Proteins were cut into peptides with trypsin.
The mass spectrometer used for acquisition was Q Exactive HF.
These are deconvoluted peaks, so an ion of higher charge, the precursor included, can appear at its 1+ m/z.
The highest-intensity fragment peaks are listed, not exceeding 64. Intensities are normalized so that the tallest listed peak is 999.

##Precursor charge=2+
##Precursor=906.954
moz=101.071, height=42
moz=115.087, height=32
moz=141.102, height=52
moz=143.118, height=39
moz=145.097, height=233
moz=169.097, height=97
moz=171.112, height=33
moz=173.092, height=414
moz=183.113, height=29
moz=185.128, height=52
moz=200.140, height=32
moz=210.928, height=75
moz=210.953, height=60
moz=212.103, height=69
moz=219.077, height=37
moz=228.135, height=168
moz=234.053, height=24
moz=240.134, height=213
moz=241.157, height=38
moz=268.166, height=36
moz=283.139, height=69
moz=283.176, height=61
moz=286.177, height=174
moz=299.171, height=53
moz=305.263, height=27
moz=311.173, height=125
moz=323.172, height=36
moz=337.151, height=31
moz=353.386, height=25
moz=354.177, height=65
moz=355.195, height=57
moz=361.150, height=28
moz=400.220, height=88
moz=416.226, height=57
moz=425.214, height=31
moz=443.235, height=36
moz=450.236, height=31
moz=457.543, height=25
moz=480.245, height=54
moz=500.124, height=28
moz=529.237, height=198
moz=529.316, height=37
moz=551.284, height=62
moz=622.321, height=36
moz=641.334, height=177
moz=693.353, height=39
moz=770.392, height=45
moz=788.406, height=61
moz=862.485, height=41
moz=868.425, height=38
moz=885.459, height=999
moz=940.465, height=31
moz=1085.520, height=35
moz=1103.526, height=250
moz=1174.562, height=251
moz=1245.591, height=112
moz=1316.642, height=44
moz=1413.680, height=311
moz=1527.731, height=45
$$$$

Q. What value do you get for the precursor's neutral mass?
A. 1811.893 Da, found by subtracting 1.00728 from the m/z and multiplying the difference by 2.

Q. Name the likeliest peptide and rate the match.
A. TALNPAAAW(diox)PFPTGNRP
How sure: 90%

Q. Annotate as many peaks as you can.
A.
| m/z | ion |
|---|---|
| 443.235 | y4 |
| 641.334 | y6 |
| 788.406 | y7 |
| 885.459 | y8 |
| 1103.526 | y9 |
| 1174.562 | y10 |
| 1245.591 | y11 |
| 1316.642 | y12 |
| 1413.680 | y13 |
| 1527.731 | y14 |
| 173.092 | b2 |
| 286.177 | b3 |
| 400.220 | b4 |
| 770.392 | y7-H2O |
| 868.425 | y8-NH3 |
| 1085.520 | y9-H2O |
| 268.166 | b3-H2O |
| 480.245 | b5-NH3 |
| 551.284 | b6-NH3 |
| 622.321 | b7-NH3 |
| 693.353 | b8-NH3 |
| 145.097 | a2 |
| 141.102 | int. PA-CO |
| 169.097 | int. PA |
| 185.128 | int. AL |
| 200.140 | int. LN-CO |
| 212.103 | int. NP |
| 228.135 | int. LN |
| 240.134 | int. PAA |
| 283.139 | int. NPA |
| 299.171 | int. ALN |
| 311.173 | int. PAAA |
| 354.177 | int. NPAA |
| 361.150 | int. AAW(diox) |
| 529.237 | int. PAAAW(diox) |

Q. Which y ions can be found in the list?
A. y4, y6, y7, y8, y9, y10, y11, y12, y13 and y14.